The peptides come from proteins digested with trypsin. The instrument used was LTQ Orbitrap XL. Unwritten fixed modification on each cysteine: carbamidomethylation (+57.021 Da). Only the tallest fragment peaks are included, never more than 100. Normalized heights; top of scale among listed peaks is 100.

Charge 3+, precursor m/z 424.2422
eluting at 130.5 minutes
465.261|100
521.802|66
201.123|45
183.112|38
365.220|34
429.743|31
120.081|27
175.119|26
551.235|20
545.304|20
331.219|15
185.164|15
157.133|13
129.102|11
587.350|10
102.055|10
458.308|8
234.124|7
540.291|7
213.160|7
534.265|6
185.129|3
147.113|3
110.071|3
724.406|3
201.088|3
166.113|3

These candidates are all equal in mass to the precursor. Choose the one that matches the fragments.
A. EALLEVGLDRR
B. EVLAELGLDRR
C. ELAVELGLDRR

Candidate B, EVLAELGLDRR. Match counts for b and y ions: 4 for A, 7 for B and 5 for C.

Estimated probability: 0.99
Explained peaks: 102.055 a(1); 157.133 LA-CO internal; 166.113 y(2)^2+; 175.119 y(1); 185.129 LA internal; 185.164 VL-CO internal; 201.088 AE internal; 201.123 a(2); 213.160 VL internal; 331.219 y(2); 365.220 y(6)^2+; 429.743 y(7)^2+; 465.261 y(8)^2+; 521.802 y(9)^2+; 540.291 b(10)-NH3^2+